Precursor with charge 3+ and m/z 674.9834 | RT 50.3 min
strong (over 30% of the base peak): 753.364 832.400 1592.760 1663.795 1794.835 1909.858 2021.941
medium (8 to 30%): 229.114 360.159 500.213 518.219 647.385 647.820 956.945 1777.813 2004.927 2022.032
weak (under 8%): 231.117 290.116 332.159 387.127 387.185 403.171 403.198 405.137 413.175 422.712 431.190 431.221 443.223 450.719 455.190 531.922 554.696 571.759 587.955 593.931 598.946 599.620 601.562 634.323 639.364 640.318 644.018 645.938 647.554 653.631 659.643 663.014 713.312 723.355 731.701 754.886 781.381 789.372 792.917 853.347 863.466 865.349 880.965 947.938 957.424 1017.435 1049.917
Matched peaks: b2 = 229.114 | MAS internal = 290.116 | a3 = 332.159 | b3 = 360.159 | MRD internal = 403.171 | a4 = 403.198 | b4 = 431.190 | b5-H2O = 500.213 | b5 = 518.219 | y15 3+ = 598.946 | y5 = 647.385 | y10 2+ = 647.820 | y12 2+ = 753.364 | y14 2+ = 832.400 | y13 = 1592.760 | y14 = 1663.795 | y15-NH3 = 1777.813 | y15 = 1794.835 | y16 = 1909.858
Best hit: IDMASPNMNMRDPVIYR (highly likely, 90%)
Modified residues: none | Elemental formula: C85H139N25O26S3 | Precursor mass error: -10.0 ppm | Backbone bonds with an ion: 7 of 16 | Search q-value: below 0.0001 | Order not fixed by the main ion series: P6-N7, M8-D12, P13-R17

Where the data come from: For digestion, trypsin was used.